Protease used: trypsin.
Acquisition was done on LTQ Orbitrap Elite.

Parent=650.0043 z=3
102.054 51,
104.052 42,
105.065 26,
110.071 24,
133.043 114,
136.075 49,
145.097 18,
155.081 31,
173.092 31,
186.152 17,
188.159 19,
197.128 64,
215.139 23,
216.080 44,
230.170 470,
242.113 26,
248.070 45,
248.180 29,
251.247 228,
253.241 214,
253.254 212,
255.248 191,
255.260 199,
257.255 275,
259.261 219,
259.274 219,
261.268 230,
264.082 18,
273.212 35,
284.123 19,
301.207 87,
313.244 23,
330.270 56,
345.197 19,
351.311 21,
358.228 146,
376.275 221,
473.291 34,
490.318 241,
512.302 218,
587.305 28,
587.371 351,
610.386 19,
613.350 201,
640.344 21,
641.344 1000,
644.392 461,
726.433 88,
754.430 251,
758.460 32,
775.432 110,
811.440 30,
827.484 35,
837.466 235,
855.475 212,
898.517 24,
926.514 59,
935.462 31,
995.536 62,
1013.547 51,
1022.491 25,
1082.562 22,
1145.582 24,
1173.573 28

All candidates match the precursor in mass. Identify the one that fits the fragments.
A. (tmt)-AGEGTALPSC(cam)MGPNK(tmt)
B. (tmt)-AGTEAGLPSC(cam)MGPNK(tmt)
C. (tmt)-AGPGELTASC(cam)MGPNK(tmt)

C fits best.

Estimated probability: 99%
Interpreted peaks:
| m/z | ion |
|---|---|
| 102.054 | imm E |
| 104.052 | imm M |
| 133.043 | imm C(cam) |
| 145.097 | int TA-CO |
| 155.081 | int GP |
| 173.092 | int TA |
| 197.128 | int LT-H2O |
| 215.139 | int LT |
| 230.170 | whole tag |
| 248.070 | int SC(cam) |
| 273.212 | a1 |
| 284.123 | int PGE |
| 301.207 | b1 |
| 358.228 | b2 |
| 376.275 | y1 |
| 473.291 | y2-NH3 |
| 490.318 | y2 |
| 512.302 | b4 |
| 587.371 | y3 |
| 613.350 | a5 |
| 641.344 | b5 |
| 644.392 | y4 |
| 726.433 | a6 |
| 754.430 | b6 |
| 775.432 | y5 |
| 827.484 | a7 |
| 837.466 | b7-H2O |
| 855.475 | b7 |
| 898.517 | a8 |
| 926.514 | b8 |
| 935.462 | y6 |
| 995.536 | b9-H2O |
| 1013.547 | b9 |
| 1022.491 | y7 |
| 1145.582 | a10 |
| 1173.573 | b10 |